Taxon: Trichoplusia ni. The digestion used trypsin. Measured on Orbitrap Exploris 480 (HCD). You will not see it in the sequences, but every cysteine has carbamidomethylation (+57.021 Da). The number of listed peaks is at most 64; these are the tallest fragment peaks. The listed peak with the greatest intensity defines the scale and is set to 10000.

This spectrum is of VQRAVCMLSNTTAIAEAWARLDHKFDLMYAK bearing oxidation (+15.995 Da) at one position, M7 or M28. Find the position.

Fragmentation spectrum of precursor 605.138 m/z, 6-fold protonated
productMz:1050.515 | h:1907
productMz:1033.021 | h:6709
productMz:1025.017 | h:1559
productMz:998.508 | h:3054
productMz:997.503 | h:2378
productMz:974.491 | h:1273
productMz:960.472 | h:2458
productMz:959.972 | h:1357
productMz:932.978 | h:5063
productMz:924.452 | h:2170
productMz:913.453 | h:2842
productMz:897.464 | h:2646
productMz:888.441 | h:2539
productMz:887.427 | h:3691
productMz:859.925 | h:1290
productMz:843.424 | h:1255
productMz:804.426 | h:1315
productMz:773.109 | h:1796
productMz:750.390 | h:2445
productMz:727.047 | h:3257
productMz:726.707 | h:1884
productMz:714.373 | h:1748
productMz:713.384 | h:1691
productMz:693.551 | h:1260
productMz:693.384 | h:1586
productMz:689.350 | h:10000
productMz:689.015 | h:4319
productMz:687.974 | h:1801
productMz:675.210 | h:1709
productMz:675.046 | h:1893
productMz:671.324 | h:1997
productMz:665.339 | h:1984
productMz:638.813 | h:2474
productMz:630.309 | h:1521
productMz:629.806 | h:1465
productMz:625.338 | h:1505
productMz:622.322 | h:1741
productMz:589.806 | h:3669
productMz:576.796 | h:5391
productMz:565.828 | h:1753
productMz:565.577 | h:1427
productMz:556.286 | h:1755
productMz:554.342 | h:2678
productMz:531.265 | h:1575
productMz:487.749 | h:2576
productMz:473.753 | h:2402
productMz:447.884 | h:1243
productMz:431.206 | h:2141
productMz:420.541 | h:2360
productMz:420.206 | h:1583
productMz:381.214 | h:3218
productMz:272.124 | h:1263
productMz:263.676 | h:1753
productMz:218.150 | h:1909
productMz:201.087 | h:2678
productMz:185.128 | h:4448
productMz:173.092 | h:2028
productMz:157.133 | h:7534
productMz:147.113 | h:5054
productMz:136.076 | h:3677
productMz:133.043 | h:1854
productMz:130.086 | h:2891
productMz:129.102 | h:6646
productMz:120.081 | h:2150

Evidence: y9(2+) at 576.796, y15(2+) at 932.978 and y17(2+) at 1033.021. Fits M7. Does not fit M28. VQRAVCM(+15.99)LSNTTAIAEAWARLDHKFDLMYAK, with M7 as the site.

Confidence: high
Matched peaks: y1 (147.11); y2 (218.15); y3 (381.21); y5 (625.34); y7 (887.43); y9(2+) (576.80); y13(2+) (804.43); y14(2+) (897.46); y15(2+) (932.98); y15(3+) (622.32); y16(2+) (997.50); y16(3+) (665.34); y17(2+) (1033.02); y17(3+) (689.02); y18(3+) (726.71); y19(3+) (750.39); b5 (554.34); b6 (714.37); b7(2+) (431.21); b8 (974.49); b8(2+) (487.75); b9(2+) (531.27); b11(2+) (638.81); y1-18 (129.10); y1-17 (130.09); y8-17 (998.51); b11-18(2+) (629.81); internal AI-28 (157.13); internal TA (173.09); internal AI (185.13); internal AE (201.09); internal AEA (272.12); immonium F (120.08); immonium C(cam) (133.04); immonium Y (136.08); b11-18(2+) isotope (630.31); y17(3+) isotope (689.35); y18(3+) isotope (727.05)